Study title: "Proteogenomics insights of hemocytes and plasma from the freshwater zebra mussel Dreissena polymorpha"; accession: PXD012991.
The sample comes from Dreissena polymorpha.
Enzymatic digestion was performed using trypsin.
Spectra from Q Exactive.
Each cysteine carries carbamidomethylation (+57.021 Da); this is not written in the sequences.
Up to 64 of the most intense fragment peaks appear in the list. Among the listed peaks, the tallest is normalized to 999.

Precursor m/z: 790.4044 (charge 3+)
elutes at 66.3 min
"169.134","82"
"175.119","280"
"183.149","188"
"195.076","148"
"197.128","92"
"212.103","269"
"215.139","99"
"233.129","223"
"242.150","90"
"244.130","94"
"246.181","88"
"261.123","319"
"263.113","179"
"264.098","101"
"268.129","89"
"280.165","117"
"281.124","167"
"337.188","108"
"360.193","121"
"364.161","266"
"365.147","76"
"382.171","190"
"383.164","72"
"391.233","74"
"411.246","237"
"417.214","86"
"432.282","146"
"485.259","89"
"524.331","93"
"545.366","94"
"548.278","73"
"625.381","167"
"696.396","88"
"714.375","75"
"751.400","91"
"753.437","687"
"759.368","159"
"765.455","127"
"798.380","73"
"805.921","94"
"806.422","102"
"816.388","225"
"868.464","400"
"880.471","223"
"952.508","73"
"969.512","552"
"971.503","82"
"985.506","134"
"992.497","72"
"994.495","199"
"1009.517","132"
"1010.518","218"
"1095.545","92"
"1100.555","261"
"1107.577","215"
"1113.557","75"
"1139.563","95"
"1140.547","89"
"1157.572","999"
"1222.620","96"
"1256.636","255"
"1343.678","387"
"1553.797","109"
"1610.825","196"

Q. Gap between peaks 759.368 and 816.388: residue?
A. The gap amounts to 57.020; the matching residue is glycine (G) at residue mass 57.021.

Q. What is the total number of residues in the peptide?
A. The peptide has 23 residues.

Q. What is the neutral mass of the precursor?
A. The value is 2368.191 Da, the product of (m/z − 1.00728) and 3.

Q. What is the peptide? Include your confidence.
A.
1) NPSTPYVGPISVGMTDGATIHVR | 0.98

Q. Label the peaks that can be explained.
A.
y1+	175.119
b2-NH3+	195.076
int. TI-H2O	197.128
b2+	212.103
int. TI	215.139
int. PY-CO	233.129
int. SVG	244.130
int. PY	261.123
b3-H2O+	281.124
int. PYV	360.193
b4-H2O+	382.171
y3+	411.246
int. PYVG	417.214
y9++	485.259
y4+	524.331
y5+	625.381
y7+	753.437
b7+	759.368
b8-H2O+	798.380
y16++	805.921
y16++ iso1	806.422
b8+	816.388
y8+	868.464
y9+	969.512
y19++	985.506
b11-H2O+	1095.545
y10+	1100.555
b11+	1113.557
y11-H2O+	1139.563
y11-NH3+	1140.547
y11+	1157.572
y12+	1256.636
y13+	1343.678
y15+	1553.797
y16+	1610.825